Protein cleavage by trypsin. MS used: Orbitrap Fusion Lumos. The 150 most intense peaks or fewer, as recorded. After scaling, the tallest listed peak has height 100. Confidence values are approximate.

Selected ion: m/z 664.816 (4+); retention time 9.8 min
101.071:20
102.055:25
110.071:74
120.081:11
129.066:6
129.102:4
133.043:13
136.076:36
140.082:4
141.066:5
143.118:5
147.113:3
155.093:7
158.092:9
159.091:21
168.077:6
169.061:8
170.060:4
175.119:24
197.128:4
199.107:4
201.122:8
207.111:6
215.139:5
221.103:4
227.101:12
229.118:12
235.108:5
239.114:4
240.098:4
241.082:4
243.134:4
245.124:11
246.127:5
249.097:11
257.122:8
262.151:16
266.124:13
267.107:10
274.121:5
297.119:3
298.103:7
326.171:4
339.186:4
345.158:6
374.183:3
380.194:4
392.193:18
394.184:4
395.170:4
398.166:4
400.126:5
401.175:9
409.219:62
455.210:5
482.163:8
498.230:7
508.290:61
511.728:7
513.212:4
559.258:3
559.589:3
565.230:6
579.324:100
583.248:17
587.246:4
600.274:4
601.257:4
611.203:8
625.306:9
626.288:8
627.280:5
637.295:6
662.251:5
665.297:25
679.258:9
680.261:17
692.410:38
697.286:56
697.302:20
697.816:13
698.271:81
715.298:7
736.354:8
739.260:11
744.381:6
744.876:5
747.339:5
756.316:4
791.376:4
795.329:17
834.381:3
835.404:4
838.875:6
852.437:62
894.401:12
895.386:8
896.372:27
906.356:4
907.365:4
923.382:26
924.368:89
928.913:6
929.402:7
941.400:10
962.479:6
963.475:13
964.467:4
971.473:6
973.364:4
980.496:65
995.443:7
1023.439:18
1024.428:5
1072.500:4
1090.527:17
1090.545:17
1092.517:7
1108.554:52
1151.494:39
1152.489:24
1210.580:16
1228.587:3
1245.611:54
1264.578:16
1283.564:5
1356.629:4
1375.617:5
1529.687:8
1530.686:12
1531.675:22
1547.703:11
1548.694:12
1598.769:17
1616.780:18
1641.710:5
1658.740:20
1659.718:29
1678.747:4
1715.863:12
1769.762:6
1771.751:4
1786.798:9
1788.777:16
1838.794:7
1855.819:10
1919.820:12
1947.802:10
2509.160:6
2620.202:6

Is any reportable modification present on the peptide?
Yep: carbamidomethylation on C16.

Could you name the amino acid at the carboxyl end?
Arginine (R).

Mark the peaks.
175.119: y1 +R
262.151: y2 +S
409.219: y3 +F
508.290: y4 +V
579.324: y5 +A
692.410: y6 +L
852.437: y7 +C(cam)
980.496: y8 +Q
1108.554: y9 +Q
1245.611: y10 +H
744.381: y12^2+ +LE
1616.780: y13 +E
1715.863: y14 +V
971.473: y16^2+ +PE
1264.578: y21^2+
600.274: b5
715.298: b6 +D
941.400: b8 +PE
1548.694: b13
838.875: b14^2+ +Q
245.124: y2-NH3
392.193: y3-NH3
835.404: y7-NH3
962.479: y8-H2O
963.475: y8-NH3
1090.545: y9-H2O
1228.587: y10-NH3
1356.629: y11-H2O
1598.769: y13-H2O
168.077: b2-H2O
169.061: b2-NH3
297.119: b3-H2O
298.103: b3-NH3
583.248: b5-NH3
697.286: b6-H2O
698.271: b6-NH3
795.329: b7-NH3
398.166: b7-NH3^2+
923.382: b8-H2O
924.368: b8-NH3
1023.439: b9-NH3
511.728: b9-H2O^2+
1151.494: b10-H2O
697.816: b12-NH3^2+
1530.686: b13-H2O
1531.675: b13-NH3
1658.740: b14-H2O
1659.718: b14-NH3
1786.798: b15-H2O
894.401: b15-NH3^2+
1947.802: b16-NH3
101.071: a1
158.092: a2
199.107: int. PE-CO
201.122: int. EV-CO
207.111: int. FS-CO
215.139: int. EL-CO
227.101: int. PE
229.118: int. EV
235.108: int. FS
239.114: int. EH-CO
243.134: int. EL
246.127: int. C(cam)L-CO
249.097: int. EH-H2O
257.122: int. QQ
266.124: int. HQ
267.107: int. EH
274.121: int. C(cam)L
326.171: int. PEV
345.158: int. C(cam)LA
380.194: int. LEH
394.184: int. HQQ
395.170: int. EHQ
401.175: int. ERD
455.210: int. PEVE
498.230: int. ERDP
102.055: imm. E
110.071: imm. H
120.081: imm. F
133.043: imm. C(cam)
1152.489: b10-H2O isotope

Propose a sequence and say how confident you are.
QGEERDPEVELEHQQC(cam)LAVFSR
Certainty: 0.99

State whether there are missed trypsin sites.
1: after R5.